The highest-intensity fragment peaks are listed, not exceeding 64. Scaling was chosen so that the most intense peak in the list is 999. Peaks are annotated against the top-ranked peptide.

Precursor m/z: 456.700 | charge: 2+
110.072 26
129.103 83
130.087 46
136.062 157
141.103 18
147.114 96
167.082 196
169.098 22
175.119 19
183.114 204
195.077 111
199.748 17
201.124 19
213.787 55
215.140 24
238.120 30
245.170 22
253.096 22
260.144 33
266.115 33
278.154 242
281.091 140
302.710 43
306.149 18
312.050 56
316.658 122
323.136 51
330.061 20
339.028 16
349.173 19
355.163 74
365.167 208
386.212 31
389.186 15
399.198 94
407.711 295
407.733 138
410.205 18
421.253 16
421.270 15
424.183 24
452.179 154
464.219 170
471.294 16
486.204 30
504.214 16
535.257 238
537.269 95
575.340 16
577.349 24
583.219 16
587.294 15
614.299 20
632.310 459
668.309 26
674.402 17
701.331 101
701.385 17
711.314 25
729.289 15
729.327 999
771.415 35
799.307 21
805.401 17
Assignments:
y1 +K	147.114
y2 +M	278.154
y4 +GE	464.219
y5 +A	535.257
y6 +P	632.310
y6²⁺	316.658
y7 +S(ph)	799.307
b2 +LS(ph)	281.091
y1-H2O	129.103
y1-NH3	130.087
y2-H2O	260.144
y3-H2O	389.186
y6-H2O	614.299
y7-H3PO4	701.331
b2-H3PO4	183.114
b6-H3PO4	537.269
b7-H3PO4	668.309
a2	253.096
precursor-H3PO4²⁺	407.711
internal-PA-CO	141.103
internal-PA	169.098
internal-PAGE	355.163
internal-PAGEM	486.204
Candidate: LS(ph)PAGEMK
Probability correct: 0.99
Mods: phosphorylation on S2
Calculated monoisotopic mass: 911.3824 Da
Intensity explained: 47%
Backbone bonds with an ion: 6 of 7
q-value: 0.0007
Protein: Bcl-2-like protein 13 (BCL2L13, Q9BXK5)
Location: 443-450
Species: Homo sapiens
Stretches of unproven order: G5-E6

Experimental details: Sample from Homo sapiens. Experimental condition: material: brain tissue, perirhinal cortex; clinical group: Alzheimer's disease (Braak stage III-IV); extract: Fe(III)-IMAC phosphopeptide enrichment. Cleavage enzyme: trypsin. Instrument = Q Exactive HF; fragmentation = HCD.